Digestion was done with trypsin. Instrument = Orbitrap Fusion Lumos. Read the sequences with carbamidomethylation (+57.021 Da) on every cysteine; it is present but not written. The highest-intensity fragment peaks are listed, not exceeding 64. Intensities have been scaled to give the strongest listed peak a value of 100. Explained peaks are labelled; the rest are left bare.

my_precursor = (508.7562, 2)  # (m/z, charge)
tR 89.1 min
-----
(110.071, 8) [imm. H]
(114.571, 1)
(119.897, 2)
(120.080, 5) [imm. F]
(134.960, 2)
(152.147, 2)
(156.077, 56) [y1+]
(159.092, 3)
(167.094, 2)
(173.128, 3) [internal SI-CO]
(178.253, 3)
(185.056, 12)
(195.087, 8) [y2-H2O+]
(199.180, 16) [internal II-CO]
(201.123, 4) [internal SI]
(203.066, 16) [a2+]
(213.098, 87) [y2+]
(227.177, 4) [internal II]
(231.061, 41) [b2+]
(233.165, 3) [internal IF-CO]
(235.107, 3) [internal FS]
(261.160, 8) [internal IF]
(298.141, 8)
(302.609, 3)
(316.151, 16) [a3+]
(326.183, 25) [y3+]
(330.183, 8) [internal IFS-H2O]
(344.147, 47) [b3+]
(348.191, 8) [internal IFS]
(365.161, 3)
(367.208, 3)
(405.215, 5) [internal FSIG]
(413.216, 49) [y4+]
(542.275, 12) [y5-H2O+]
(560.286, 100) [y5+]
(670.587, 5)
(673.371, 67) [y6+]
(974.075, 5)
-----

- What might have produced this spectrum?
  DDIIFSIGH, 99%

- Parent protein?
  N-acetylglucosamine-6-phosphate deacetylase (TMSFP482_06510, A0A5S9I380), residues 197 to 205; the same sequence is also encoded elsewhere (other genes: 2).

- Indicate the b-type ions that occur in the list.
  b2 and b3.